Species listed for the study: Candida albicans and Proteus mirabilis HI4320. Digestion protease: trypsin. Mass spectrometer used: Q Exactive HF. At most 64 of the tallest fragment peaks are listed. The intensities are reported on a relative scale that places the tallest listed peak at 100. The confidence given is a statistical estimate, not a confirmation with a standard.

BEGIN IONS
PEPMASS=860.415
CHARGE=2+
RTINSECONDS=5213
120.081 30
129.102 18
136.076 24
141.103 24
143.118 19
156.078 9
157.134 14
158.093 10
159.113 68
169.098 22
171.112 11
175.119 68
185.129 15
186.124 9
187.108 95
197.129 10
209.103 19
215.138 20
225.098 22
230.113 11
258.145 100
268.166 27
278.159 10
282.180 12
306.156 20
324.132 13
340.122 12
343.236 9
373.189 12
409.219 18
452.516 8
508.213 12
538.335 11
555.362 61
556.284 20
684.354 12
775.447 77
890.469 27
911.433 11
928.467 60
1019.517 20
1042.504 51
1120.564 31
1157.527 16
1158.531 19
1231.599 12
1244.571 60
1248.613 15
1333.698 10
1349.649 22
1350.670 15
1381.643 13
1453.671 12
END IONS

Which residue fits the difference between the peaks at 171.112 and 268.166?
The gap equals 97.054 and corresponds to proline (P), which has a residue mass of 97.053.

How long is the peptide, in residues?
The peptide is 15 residues long.

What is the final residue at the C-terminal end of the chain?
Arginine, R.

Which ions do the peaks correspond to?
175.119: y1 +R
409.219: y3 +SF
556.284: y4 +F
684.354: y5 +Q
928.467: y7 +PF
1042.504: y8 +N
1157.527: y9 +D
1244.571: y10 +S
1381.643: y11 +H
171.112: b2 +VA
268.166: b3 +P
158.093: y1-NH3
911.433: y7-NH3
143.118: a2
306.156: internal PAH
373.189: internal PFQ
508.213: internal PAHSD
120.081: imm. F
1158.531: y9 13C

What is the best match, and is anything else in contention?
VAPAHSDNPFQFSFR - 0.99